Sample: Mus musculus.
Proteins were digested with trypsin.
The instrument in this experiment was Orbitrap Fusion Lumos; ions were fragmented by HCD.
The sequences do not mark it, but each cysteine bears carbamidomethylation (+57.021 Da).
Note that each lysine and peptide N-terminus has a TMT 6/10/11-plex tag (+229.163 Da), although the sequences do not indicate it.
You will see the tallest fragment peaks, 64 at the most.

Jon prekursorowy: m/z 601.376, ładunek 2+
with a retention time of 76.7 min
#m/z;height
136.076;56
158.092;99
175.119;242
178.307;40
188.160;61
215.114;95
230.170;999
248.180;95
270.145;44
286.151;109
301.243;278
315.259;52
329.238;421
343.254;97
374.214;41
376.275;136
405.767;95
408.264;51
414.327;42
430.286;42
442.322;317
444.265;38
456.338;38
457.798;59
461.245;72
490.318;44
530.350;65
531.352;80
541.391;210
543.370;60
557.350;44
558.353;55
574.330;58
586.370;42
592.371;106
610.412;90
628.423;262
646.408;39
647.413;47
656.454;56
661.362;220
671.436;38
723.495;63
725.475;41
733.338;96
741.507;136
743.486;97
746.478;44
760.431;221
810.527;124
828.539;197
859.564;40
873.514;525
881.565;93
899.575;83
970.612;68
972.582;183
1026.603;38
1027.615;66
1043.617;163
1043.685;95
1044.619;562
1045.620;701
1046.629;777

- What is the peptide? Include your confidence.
  VLVSLSAAGR
Certainty: 99%

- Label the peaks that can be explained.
  m/z 158.092: y1-NH3
m/z 175.119: y1
m/z 215.114: y2-NH3
m/z 230.170: intact tag
m/z 286.151: y3-NH3
m/z 301.243: a1
m/z 329.238: b1
m/z 374.214: y4
m/z 414.327: a2
m/z 442.322: b2
m/z 461.245: y5
m/z 541.391: b3
m/z 574.330: y6
m/z 592.371: p-H2O²⁺
m/z 610.412: b4-H2O
m/z 628.423: b4
m/z 661.362: y7
m/z 723.495: b5-H2O
m/z 741.507: b5
m/z 760.431: y8
m/z 810.527: b6-H2O
m/z 828.539: b6
m/z 873.514: y9
m/z 881.565: b7-H2O
m/z 899.575: b7
m/z 970.612: b8

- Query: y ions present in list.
  y1, y4, y5, y6, y7, y8 and y9.

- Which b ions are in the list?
  b1, b2, b3, b4, b5, b6, b7 and b8.

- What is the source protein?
  Annexin A4 (Anxa4, P97429), residues 151 to 160.

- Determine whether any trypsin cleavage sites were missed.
  None present.